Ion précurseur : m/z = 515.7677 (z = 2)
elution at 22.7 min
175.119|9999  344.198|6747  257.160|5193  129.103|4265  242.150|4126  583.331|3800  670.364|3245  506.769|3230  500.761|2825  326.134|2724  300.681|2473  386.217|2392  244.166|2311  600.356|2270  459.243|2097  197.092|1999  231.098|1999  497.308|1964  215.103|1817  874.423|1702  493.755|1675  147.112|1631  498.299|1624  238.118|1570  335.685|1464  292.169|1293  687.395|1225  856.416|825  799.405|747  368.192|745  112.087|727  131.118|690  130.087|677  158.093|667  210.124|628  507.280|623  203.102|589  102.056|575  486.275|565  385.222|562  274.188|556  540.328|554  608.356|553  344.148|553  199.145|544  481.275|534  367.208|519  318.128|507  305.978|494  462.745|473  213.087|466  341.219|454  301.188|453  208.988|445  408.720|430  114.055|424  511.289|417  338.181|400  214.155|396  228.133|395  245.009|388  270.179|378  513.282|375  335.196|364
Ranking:
1) [Acetyl]-ATESPATRR (0.98)
Modifications: acetylation on the N-terminus
Elemental formula: C41H71N15O16
Calculated monoisotopic mass: 1029.5203 Da
Mass error: +0.5 ppm
Explained intensity: 52%
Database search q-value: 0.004
From protein: N-acetylgalactosamine kinase (GALK2, Q01415)
Protein positions: 2-10
Taxon: Homo sapiens
Peak identities:
y_1	175.12
y_5	600.36
y_5^2	300.68
y_6	687.40
y_6^2	344.20
y_7^2	408.72
y_8^2	459.24
b_1	114.06
b_2	215.10
b_3	344.15
b_8	856.42
y_1-NH3	158.09
y_4-NH3	486.28
y_5-NH3	583.33
y_5-NH3^2	292.17
y_6-NH3	670.36
y_6-H2O^2	335.20
y_6-NH3^2	335.69
y_7-NH3	799.41
b_2-H2O	197.09
b_3-H2O	326.13
int TE-CO	203.10
int TE-H2O	213.09
int TE	231.10
int TES	318.13
imm. E	102.06
imm. R-NH3	112.09

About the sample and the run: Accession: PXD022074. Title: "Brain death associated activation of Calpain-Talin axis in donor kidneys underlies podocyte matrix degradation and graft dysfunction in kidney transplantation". The sample was prepared from Homo sapiens. Conditions of this sample: run type: fraction series; material: kidney cortex biopsy, pooled; fraction: gel slice 14. Digested with trypsin. Data were collected on Q Exactive HF.